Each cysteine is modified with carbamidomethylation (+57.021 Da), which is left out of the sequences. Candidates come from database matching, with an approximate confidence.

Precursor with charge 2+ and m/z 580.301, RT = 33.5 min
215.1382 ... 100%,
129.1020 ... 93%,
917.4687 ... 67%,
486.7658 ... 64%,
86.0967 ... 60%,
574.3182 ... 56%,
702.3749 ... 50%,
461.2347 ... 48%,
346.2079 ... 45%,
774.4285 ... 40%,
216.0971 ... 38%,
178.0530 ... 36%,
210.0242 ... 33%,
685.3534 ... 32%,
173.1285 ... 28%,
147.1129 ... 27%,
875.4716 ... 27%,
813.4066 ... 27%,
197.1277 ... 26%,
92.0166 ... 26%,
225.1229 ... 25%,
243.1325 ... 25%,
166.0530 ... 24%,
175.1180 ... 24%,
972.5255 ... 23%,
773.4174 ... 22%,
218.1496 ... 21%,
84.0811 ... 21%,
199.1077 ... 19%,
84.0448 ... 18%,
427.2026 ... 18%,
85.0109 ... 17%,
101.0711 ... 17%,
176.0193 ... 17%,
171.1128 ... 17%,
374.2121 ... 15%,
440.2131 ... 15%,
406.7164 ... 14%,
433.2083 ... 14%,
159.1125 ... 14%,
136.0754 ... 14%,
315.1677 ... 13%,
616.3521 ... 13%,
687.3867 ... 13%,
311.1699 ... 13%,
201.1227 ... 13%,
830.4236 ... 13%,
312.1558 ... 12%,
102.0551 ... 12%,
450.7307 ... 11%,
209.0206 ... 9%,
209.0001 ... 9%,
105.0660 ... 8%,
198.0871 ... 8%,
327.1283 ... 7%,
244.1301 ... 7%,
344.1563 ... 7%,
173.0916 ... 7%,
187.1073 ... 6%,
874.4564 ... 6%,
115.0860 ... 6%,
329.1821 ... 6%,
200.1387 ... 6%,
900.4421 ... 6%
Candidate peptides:
* ELSQQIDGAAK: 0.99
Elemental formula: C48H82N14O19; Matched intensity: 57%; Protein match: WXG100 family type VII secretion target (RAM_03740, A0A9R0U677); Position in protein: 220-230; Species: Amycolatopsis mediterranei; Precursor neutral mass: 1158.587 Da
What each peak is:
imm(E-H2O): 84.0448
imm(K-NH3): 84.0811
imm(L/I): 86.0967
imm(Q): 101.0711
a1: 102.0551
y1-H2O: 129.1020
y1: 147.1129
int(SQ-H2O): 198.0871
y2-H2O: 200.1387
y2-NH3: 201.1227
a2: 215.1382
int(SQ): 216.0971
y2: 218.1496
b2-H2O: 225.1229
b2: 243.1325
b3-H2O: 312.1558
y4-NH3: 329.1821
int(SQQ): 344.1563
y4: 346.2079
y8-H2O^2+: 406.7164
b4-H2O: 440.2131
y5: 461.2347
y6: 574.3182
y7-NH3: 685.3534
y7: 702.3749
y8-NH3: 813.4066
y9-NH3: 900.4421
y9: 917.4687

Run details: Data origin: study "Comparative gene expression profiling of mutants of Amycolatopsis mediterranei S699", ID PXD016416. Sample species: Amycolatopsis mediterranei S699. Sample conditions: material: cells. The digestion used trypsin. Data were collected on Q Exactive.